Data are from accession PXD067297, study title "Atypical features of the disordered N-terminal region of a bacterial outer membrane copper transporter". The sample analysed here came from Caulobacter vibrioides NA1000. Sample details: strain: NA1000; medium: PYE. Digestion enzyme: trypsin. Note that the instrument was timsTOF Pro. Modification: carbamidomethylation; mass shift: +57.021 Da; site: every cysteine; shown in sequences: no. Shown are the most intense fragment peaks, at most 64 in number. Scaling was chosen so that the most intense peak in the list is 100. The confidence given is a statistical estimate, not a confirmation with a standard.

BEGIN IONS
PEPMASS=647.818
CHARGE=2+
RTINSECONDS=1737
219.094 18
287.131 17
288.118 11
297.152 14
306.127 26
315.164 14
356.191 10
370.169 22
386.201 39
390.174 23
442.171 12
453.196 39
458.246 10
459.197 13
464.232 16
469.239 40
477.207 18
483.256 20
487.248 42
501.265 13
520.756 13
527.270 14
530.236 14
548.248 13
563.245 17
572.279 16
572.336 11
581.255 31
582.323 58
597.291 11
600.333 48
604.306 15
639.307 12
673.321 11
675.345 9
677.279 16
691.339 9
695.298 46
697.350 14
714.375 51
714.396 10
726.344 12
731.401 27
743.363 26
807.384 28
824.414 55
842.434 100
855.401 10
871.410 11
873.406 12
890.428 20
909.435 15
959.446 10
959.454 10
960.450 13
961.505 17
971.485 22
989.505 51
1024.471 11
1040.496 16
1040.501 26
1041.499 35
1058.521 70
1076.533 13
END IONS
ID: VSQATLNQFSAE
Certainty: high
Next best: -
Modifications: none; Calculated monoisotopic mass: 1293.6201 Da; Explained intensity: 64%; Cleavages seen: 8 of 11; Source protein: TonB-dependent receptor (CCNA_00210, A0A0H3C4Q2); Position in protein: 459-470; Measured neutral mass: 1293.621 Da; Specificity: one end was not made by the enzyme
Labelled peaks: b8 842.434; b10-H2O 1058.521; b6-H2O 582.323; b8-H2O 824.414; b7 714.375; b9 989.505; b6 600.333; y6 695.298; b5 487.248; b5-H2O 469.239; y4 453.196; b4 386.201; y5 581.255; y3 306.127; int. NQF 390.174; b9-H2O 971.485; y2 219.094; int. NQFS 477.207; y5-H2O 563.245; a9 961.505; y6-H2O 677.279; y8 909.435; b3-H2O 297.152; b7-NH3 697.350; b3 315.164; b10 1076.533; p-NH3++ 639.307; y3-H2O 288.118; a6 572.336; int. LNQ 356.191